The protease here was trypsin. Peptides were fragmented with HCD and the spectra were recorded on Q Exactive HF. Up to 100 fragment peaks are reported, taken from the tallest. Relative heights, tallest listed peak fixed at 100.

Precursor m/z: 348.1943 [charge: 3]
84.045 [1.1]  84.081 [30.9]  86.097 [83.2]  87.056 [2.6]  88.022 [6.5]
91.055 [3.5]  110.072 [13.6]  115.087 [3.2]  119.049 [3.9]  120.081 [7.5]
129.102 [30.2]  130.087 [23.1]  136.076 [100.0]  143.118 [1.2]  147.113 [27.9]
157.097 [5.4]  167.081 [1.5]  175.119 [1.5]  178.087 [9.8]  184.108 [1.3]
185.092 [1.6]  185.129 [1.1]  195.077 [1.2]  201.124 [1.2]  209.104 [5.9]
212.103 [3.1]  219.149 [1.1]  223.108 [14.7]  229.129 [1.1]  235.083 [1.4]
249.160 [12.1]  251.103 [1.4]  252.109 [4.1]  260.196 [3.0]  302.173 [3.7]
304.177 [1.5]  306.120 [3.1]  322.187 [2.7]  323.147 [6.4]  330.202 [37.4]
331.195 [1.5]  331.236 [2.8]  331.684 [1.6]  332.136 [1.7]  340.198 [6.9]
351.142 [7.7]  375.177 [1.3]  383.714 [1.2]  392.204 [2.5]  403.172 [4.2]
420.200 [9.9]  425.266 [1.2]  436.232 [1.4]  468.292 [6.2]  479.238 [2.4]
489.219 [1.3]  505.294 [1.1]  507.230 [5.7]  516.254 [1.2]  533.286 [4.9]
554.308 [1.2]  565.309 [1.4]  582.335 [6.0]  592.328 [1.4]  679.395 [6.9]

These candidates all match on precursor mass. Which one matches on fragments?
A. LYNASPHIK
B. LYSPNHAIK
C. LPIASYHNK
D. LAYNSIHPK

Choice B (LYSPNHAIK). Matched ions (b and y): 3 for A, 8 for B, 1 for C and 2 for D.

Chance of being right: 0.99
Annotation:
84.081  K-NH3 immonium
86.097  L/I immonium
87.056  N immonium
110.072  H immonium
129.102  y1-H2O
130.087  y1-NH3
136.076  Y immonium
147.113  y1
157.097  SP-CO internal
167.081  SP-H2O internal
184.108  PN-CO internal
185.092  SP internal
185.129  AI internal
209.104  HA internal
212.103  PN internal
223.108  YS-CO internal
249.160  a2
251.103  YS internal
252.109  NH internal
260.196  y2
322.187  HAI internal
323.147  NHA internal
331.236  y3
331.684  y6-NH3++
340.198  y6++
383.714  y7++
420.200  PNHA internal
436.232  NHAI internal
468.292  y4
533.286  PNHAI internal
565.309  y5-NH3
582.335  y5
679.395  y6